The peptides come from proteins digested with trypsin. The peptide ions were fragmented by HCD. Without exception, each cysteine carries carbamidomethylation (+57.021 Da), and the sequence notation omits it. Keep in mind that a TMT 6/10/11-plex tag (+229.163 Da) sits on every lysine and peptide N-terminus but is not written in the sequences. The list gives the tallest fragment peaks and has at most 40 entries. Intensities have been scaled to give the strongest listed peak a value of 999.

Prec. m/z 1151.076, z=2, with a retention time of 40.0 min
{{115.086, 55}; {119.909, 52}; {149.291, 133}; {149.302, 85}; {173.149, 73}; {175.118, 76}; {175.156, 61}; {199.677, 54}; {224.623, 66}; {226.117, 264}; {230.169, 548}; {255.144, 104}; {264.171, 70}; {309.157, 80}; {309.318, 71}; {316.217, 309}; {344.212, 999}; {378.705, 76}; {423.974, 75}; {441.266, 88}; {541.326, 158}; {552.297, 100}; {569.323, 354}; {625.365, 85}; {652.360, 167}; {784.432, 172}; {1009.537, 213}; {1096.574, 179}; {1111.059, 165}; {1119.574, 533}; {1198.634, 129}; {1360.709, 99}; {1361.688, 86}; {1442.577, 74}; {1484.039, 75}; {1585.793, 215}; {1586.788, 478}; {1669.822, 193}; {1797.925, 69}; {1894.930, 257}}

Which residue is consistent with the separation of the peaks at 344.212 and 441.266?
The gap is 97.054, which matches proline (P), residue mass 97.053.

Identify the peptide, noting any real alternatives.
NPQM(+15.99)PQYTSPQPGSALSPR
Match confidence: 0.99

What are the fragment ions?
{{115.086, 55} ?; {119.909, 52} ?; {149.291, 133} ?; {149.302, 85} ?; {173.149, 73} ?; {175.118, 76} y1; {175.156, 61} ?; {199.677, 54} ?; {224.623, 66} ?; {226.117, 264} internal PQ; {230.169, 548} cleaved tag; {255.144, 104} y2-NH3; {264.171, 70} ?; {309.157, 80} ?; {309.318, 71} ?; {316.217, 309} a1; {344.212, 999} b1; {378.705, 76} ?; {423.974, 75} ?; {441.266, 88} b2; {541.326, 158} a3; {552.297, 100} b3-NH3; {569.323, 354} b3; {625.365, 85} ?; {652.360, 167} b4-CH4SO; {784.432, 172} y8; {1009.537, 213} y10; {1096.574, 179} y11; {1111.059, 165} ?; {1119.574, 533} ?; {1198.634, 129} ?; {1360.709, 99} ?; {1361.688, 86} ?; {1442.577, 74} ?; {1484.039, 75} ?; {1585.793, 215} y15; {1586.788, 478} ?; {1669.822, 193} ?; {1797.925, 69} ?; {1894.930, 257} ?}